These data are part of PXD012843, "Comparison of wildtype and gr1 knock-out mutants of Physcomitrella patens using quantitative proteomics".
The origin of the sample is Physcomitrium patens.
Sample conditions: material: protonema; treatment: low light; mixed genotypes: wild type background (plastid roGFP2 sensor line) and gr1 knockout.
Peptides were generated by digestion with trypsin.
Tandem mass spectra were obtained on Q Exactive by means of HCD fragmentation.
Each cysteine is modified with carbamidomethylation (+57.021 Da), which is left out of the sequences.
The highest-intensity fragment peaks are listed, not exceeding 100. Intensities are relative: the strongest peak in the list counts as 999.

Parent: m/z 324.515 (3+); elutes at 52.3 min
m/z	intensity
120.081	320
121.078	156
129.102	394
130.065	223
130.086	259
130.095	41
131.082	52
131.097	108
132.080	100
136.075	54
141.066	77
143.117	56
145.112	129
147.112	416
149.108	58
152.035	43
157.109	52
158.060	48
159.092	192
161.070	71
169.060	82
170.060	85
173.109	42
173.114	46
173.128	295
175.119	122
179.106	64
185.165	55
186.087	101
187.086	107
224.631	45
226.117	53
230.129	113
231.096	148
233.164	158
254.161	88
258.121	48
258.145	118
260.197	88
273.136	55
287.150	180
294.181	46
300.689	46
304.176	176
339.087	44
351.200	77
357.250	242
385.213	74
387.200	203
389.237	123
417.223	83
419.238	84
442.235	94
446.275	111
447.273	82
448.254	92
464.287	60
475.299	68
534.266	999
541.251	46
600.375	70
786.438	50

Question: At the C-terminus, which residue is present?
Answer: K, that is, lysine.

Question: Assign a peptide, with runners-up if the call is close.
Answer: ANWDKPLK (near certain)

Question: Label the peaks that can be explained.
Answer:
147.11  y1
260.20  y2
357.25  y3
600.38  y5
300.69  y5^2
186.09  b2
129.10  y1-H2O
130.09  y1-NH3
385.21  y6-NH3^2
442.24  y7-NH3^2
169.06  b2-NH3
159.09  Imm-W

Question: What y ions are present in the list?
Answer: y1, y2, y3 and y5.

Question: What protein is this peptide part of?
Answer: PPIase cyclophilin-type domain-containing protein (LOC112291725, A0A2K1JFZ6), residues 328 to 335.